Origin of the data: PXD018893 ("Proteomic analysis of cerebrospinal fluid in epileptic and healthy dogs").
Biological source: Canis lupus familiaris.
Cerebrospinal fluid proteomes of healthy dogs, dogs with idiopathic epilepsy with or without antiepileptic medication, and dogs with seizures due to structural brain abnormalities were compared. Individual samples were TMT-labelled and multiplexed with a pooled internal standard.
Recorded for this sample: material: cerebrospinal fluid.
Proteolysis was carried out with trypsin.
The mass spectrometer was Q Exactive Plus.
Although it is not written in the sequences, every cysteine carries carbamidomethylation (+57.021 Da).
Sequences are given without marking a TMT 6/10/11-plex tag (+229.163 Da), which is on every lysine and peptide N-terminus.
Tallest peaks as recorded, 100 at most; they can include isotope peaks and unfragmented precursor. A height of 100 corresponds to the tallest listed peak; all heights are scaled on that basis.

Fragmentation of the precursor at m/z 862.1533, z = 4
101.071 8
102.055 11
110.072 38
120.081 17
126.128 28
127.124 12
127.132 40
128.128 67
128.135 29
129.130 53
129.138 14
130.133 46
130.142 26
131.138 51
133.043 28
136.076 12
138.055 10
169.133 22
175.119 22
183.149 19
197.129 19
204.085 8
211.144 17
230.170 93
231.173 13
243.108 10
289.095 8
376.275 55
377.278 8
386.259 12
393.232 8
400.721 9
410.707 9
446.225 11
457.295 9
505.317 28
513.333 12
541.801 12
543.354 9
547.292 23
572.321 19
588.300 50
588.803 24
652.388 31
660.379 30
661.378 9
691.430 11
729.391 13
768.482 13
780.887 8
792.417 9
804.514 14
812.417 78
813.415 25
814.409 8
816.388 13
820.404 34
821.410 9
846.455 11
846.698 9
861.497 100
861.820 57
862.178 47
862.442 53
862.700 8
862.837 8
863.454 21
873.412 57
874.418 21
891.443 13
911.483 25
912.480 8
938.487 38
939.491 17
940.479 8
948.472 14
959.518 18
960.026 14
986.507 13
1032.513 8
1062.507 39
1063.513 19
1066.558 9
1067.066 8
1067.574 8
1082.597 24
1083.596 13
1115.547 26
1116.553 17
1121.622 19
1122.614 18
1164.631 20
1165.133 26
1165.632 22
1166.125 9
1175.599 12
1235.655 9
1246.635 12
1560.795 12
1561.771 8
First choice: STELCAGNLAGGTDSCQGDSGGPLVCFEK [99%]
Chemical formula: C136[13C]8H231N37[15N]2O52S3 | Calculated mass: 3444.6002 Da | Explained intensity: 49% | Bonds covered: 15 of 28 | Protein match: Plasminogen (PLG, P80009) | Neutral mass: 3444.584 Da | Residues the ladder does not order: S1-E3, G11-S20, P23-L24
Explained peaks: 101.07 = imm Q, 102.06 = imm E, 120.08 = imm F, 126.13 = reporter, 127.12 = reporter, 127.13 = reporter, 128.13 = reporter, 128.14 = reporter, 129.13 = reporter, 129.14 = reporter, 130.13 = reporter, 130.14 = reporter, 131.14 = reporter, 133.04 = imm C(cam), 230.17 = intact tag, 231.17 = intact tag 13C, 243.11 = internal AGN, 289.10 = internal CAG, 376.28 = y1, 377.28 = y1 13C, 505.32 = y2, 547.29 = b3, 652.39 = y3, 660.38 = b4, 661.38 = b4 13C, 792.42 = a5, 812.42 = y4, 813.42 = y4 13C, 820.40 = b5, 821.41 = b5 13C, 863.45 = a6, 891.44 = b6, 911.48 = y5, 912.48 = y5 13C, 948.47 = b7, 1062.51 = b8, 1063.51 = b8 13C, 1121.62 = y7, 1175.60 = b9, 1235.66 = y9, 1246.64 = b10